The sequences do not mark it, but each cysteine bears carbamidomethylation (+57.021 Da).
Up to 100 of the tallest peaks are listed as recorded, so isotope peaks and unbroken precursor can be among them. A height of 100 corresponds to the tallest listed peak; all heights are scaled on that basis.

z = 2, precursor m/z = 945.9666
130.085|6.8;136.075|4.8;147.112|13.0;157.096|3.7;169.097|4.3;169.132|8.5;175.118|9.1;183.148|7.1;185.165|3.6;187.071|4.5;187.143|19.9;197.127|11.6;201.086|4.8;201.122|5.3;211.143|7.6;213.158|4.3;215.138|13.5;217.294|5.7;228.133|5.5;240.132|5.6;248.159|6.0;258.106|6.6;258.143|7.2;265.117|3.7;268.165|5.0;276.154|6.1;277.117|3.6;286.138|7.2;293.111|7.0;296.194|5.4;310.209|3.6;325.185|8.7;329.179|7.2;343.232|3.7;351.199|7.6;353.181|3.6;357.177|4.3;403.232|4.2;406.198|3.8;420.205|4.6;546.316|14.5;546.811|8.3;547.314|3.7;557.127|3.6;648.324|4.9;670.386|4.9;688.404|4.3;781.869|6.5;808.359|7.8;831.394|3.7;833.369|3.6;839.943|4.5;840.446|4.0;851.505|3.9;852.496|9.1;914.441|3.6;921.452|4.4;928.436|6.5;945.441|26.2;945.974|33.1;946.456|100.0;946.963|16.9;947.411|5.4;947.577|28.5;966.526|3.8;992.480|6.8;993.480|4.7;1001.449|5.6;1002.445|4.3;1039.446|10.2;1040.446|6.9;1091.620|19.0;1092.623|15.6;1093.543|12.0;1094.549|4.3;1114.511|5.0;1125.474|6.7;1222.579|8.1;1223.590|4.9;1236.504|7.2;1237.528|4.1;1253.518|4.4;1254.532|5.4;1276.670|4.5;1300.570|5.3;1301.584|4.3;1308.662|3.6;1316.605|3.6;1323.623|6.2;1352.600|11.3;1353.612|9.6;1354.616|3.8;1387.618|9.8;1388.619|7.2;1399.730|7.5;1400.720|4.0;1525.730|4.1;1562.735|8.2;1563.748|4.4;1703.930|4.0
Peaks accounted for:
147.112,y1
248.159,y2
420.205,y4
833.369,y7
1125.474,y9
1352.600,y11
1562.735,y13
781.869,y13++
215.138,b2
329.179,b3
130.085,y1-NH3
1236.504,y10-NH3
197.127,b2-H2O
187.143,a2
310.209,internal-PIV
325.185,internal-INP
136.075,imm. Y
1353.612,y11 M+1
1354.616,y11 M+2
1563.748,y13 M+1
Possible peptides:
#1 TINPIVQEYFEHGDTK (99%)
Formula: C85H127N21O28 | Calculated monoisotopic mass: 1889.9159 Da | Mass error: +1.4 ppm | Share of listed intensity explained: 20% | Bond coverage: 8 of 15 | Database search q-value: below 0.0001 | Measured neutral mass: 1889.919 Da | Stretches of unproven order: T1-I2, P4-I5, V6-Q7, E8-Y9, F10-H12, G13-D14

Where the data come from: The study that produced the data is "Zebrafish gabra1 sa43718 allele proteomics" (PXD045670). The sample was sourced from Danio rerio. Sample details: material: whole brain homogenate. Proteolysis was carried out with trypsin. Run on Q Exactive.